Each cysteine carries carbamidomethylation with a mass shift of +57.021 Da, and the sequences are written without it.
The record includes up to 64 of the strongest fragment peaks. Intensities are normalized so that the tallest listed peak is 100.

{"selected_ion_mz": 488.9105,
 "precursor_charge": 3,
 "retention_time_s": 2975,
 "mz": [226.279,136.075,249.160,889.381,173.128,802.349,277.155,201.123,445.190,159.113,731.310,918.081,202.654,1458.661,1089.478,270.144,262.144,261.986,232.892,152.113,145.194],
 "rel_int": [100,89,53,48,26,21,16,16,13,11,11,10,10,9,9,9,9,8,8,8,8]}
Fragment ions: 731.310 [y6+], 802.349 [y7+ +A], 889.381 [y8+ +S], 445.190 [y8++], 1089.478 [y10+ +SL], 277.155 [b2+ +YL], 201.123 [y2-NH3+], 249.160 [a2+], 136.075 [imm(Y)]
Interpretation: YLVSLSACDHTAK
Confidence: 90%
Monoisotopic mass: 1463.7079 Da
Share of listed intensity explained: 56%
Backbone bonds with an ion: 5 of 12
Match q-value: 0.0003
Source protein: Replication protein A subunit (CHLRE_17g718850v5, A0A2K3CQ68)
Location: 645-657
Precursor neutral mass: 1463.710 Da

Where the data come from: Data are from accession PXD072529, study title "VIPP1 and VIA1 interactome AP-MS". Species in the dataset: Synechocystis sp. PCC 6803 and Chlamydomonas reinhardtii. Experimental condition: extract: co-immunoprecipitation eluate, in-gel trypsin digest. The peptides result from digestion with trypsin. Method used for fragmentation: HCD.